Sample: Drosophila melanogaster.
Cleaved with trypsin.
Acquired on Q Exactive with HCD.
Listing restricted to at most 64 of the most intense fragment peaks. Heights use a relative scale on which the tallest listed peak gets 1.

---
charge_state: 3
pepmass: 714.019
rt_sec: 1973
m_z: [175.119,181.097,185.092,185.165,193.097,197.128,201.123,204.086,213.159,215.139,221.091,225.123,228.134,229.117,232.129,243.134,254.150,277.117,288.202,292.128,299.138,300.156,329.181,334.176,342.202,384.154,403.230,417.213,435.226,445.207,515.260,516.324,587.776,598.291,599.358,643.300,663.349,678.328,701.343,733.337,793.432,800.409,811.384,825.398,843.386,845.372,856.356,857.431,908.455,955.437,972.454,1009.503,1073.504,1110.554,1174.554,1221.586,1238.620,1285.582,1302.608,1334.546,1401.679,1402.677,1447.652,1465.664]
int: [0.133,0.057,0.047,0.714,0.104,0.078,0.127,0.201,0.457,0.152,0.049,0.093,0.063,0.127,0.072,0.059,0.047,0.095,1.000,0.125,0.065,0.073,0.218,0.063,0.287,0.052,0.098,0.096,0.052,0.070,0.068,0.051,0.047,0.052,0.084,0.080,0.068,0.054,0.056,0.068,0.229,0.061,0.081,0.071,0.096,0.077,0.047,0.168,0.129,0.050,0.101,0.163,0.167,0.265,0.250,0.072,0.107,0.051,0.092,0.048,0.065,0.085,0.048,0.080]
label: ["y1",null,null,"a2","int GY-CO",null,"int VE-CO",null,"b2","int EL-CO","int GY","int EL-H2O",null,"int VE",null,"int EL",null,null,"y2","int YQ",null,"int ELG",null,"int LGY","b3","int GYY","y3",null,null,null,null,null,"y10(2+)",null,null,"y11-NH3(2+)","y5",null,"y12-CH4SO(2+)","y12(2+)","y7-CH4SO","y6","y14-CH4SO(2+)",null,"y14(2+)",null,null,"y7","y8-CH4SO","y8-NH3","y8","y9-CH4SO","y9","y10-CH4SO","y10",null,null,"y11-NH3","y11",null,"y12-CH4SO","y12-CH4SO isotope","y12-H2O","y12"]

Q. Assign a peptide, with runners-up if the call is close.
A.
1. IVELGYYQTTDGHM(ox)IDLR (prob. 99%)

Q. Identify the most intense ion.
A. Ion y2 is the peak at m/z 288.202: the last 2 residues (LR), charge 1+.

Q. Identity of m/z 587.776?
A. m/z 587.776: y10(2+), the last 10 residues (TTDGHMIDLR), charge 2+.

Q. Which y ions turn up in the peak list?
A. y1, y2, y3, y5, y6, y7, y8, y9, y10, y11, y12 and y14.